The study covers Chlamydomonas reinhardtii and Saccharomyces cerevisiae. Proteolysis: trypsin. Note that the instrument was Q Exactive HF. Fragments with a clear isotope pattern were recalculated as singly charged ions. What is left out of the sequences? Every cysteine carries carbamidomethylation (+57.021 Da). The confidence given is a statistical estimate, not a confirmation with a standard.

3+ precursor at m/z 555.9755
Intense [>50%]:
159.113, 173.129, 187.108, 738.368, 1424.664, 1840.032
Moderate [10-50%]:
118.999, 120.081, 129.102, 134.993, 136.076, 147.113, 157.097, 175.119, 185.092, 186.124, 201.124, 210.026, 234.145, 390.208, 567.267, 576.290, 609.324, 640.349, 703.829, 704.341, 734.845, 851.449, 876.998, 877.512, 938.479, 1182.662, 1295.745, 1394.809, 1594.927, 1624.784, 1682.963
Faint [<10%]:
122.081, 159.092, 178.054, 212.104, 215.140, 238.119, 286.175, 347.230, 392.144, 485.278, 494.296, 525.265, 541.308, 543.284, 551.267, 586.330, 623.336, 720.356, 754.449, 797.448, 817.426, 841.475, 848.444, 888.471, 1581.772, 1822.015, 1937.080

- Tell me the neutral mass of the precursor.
  Using (m/z − 1.00728) × 3, the mass is 1664.905 Da.

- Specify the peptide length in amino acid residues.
  16 residues in total.

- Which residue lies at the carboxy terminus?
  That is lysine (K).

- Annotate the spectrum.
  y1 (147.113) | y2 (234.145) | y3 (347.230) | y4 (494.296) | y5 (609.324) | y6 (738.368) | y7 (851.449) | y8 (938.479) | b2 (186.124) | y1-H2O (129.102) | y6-H2O (720.356) | b9-H2O (797.448) | imm F (120.081)

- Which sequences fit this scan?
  {"GKSIIGATSIEDFISK": "99%"}

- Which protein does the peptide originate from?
  6-phosphogluconate dehydrogenase, decarboxylating 1 (GND1, P38720, Saccharomyces cerevisiae), residues 48 to 63.